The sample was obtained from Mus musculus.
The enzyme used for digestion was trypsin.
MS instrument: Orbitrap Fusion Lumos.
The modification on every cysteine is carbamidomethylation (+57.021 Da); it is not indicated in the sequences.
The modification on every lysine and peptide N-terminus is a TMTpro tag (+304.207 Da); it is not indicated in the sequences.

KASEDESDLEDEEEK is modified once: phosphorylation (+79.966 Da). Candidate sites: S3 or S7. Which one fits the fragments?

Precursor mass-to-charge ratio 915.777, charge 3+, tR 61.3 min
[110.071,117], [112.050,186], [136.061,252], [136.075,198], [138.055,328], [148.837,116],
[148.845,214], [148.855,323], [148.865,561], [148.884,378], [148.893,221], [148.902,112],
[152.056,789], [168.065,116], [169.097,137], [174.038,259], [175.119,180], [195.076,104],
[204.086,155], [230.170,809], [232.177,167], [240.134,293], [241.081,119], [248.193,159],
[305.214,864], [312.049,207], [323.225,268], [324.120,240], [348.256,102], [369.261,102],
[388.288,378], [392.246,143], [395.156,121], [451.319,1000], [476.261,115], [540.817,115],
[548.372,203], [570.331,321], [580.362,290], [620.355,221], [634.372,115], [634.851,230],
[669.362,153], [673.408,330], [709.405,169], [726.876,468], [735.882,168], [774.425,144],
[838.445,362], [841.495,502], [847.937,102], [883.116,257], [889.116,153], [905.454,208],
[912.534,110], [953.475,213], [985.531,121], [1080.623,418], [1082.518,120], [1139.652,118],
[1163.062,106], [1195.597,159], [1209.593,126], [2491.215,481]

Ion(s) b5 2+ at 570.331, b6 2+ at 634.851 and b5 at 1139.652: match for S7, no match for S3. The modification is placed on S7, which gives KASEDES[+79.9663]DLEDEEEK.

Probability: 0.99
Matched peaks: 305.214 -> whole tag | 369.261 -> b1 2+ | 451.319 -> y1 | 570.331 -> b5 2+ | 580.362 -> y2 | 634.851 -> b6 2+ | 669.362 -> b7-H3PO4 2+ | 709.405 -> y3 | 726.876 -> b8-H3PO4 2+ | 838.445 -> y4 | 847.937 -> b10-H3PO4 2+ | 883.116 -> precursor-H3PO4 3+ | 905.454 -> b11-H3PO4 2+ | 953.475 -> y5 | 1082.518 -> y6 | 1139.652 -> b5 | 1195.597 -> y7